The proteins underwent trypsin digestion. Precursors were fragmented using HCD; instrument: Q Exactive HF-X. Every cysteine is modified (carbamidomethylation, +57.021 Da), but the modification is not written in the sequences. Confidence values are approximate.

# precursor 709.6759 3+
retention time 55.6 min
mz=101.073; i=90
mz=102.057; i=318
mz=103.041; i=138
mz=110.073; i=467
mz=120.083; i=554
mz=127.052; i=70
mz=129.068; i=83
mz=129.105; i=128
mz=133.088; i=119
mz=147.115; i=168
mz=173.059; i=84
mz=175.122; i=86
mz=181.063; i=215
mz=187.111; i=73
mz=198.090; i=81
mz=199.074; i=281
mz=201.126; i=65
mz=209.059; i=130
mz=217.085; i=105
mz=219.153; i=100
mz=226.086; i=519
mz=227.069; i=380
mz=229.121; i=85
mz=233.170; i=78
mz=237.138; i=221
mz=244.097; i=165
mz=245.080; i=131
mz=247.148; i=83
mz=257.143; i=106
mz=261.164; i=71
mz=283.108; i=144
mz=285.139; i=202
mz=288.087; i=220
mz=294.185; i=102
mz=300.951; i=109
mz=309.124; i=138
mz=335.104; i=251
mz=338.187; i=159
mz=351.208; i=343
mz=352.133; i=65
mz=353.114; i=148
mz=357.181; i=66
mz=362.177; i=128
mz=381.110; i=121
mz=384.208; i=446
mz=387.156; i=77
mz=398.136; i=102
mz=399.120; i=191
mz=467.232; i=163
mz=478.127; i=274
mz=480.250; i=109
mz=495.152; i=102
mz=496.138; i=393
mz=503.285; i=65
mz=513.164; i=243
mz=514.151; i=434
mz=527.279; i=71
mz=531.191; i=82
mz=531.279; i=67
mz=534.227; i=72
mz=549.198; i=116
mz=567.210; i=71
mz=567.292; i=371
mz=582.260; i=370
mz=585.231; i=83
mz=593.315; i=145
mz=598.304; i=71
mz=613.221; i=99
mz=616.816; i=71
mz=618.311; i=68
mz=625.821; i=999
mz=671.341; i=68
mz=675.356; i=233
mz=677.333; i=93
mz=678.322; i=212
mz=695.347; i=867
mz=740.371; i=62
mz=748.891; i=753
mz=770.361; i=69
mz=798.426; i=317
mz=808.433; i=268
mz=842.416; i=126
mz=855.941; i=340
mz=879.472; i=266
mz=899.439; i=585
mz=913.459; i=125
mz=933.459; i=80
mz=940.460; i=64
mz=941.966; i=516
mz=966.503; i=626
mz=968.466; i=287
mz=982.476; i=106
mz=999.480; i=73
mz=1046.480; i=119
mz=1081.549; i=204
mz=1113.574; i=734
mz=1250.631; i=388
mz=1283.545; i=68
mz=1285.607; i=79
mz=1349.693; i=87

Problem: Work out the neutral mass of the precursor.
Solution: The m/z less the proton mass (1.00728), all multiplied by 3, is 2126.006 Da.

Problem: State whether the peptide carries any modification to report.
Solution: Yes. Present: oxidation on M10.

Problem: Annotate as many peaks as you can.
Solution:
175.122  y1 +R
338.187  y2 +Y
467.232  y3 +E
582.260  y4 +D
695.347  y5 +I
842.416  y6 +F
899.439  y7 +G
1046.480  y8 +M(+15.99)
229.121  b2 +ID
357.181  b3 +Q
593.315  b5 +VH
968.466  b8 +PDY
1081.549  b9 +L
1285.607  b11 +M(+15.99)G
677.333  y5-H2O
678.322  y5-NH3
982.476  y8-CH4SO
201.126  a2
940.460  a8
101.073  immonium Q
102.057  immonium E
110.073  immonium H
120.083  immonium F

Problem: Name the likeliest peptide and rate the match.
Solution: IDQVHPDYLM(+15.99)GFIDEYR (0.99)
Probably co-isolated: ENGDDVFVHFSAIQSEGFK, 3+, precursor 709.34. Ions: y1 147.115, b2 244.097, y2 294.185, y3 351.208, y4 480.250, y7 808.433, y8 879.472, y9 966.503, y10 1113.574, y11 1250.631